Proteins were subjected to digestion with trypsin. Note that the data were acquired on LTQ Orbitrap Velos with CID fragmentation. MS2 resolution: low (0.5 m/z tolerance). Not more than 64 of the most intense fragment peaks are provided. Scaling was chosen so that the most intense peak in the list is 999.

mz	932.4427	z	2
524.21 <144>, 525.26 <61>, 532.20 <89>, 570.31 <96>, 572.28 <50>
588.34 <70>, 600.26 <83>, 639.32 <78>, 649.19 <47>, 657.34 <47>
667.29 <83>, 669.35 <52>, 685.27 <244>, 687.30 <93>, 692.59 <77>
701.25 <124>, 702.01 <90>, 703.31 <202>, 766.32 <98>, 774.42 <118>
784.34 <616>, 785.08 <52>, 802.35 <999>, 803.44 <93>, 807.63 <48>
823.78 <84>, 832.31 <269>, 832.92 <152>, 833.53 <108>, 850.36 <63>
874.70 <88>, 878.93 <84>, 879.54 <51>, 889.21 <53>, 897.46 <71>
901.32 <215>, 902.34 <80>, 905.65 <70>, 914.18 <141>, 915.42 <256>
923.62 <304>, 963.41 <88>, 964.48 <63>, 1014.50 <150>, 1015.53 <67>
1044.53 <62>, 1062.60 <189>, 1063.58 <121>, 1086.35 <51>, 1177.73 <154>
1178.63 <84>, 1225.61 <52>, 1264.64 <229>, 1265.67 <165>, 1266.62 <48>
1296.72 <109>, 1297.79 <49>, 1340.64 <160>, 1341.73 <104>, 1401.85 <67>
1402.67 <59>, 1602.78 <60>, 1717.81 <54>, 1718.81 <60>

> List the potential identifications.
{"SIFDHSYLVYDYVDK": "99%"}

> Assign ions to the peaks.
524.21 is y4; 525.26 is y4 iso1; 572.28 is a5; 600.26 is b5; 639.32 is y5; 669.35 is b6-H2O; 687.30 is b6; 701.25 is y11 2+; 784.34 is y6-H2O; 802.35 is y6; 803.44 is y6 iso1; 832.31 is b7-H2O or y13 2+; 850.36 is b7; 889.21 is y14 2+; 901.32 is y7; 902.34 is y7 iso1; 923.62 is prec-H2O 2+; 963.41 is b8; 964.48 is b8 iso1; 1014.50 is y8; 1015.53 is y8 iso1; 1044.53 is b9-H2O; 1062.60 is b9; 1063.58 is b9 iso1; 1177.73 is y9; 1178.63 is y9 iso1; 1225.61 is b10; 1264.64 is y10; 1265.67 is y10 iso1; 1340.64 is b11; 1341.73 is b11 iso1; 1602.78 is b13; 1717.81 is b14; 1718.81 is b14 iso1

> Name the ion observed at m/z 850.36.
The signal at m/z 850.36 is annotated b7: the first 7 residues (SIFDHSY), charge 1+.

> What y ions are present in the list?
y4, y5, y6, y7, y8, y9, y10, y11 and y14.

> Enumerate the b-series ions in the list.
b5, b6, b7, b8, b9, b10, b11, b13 and b14.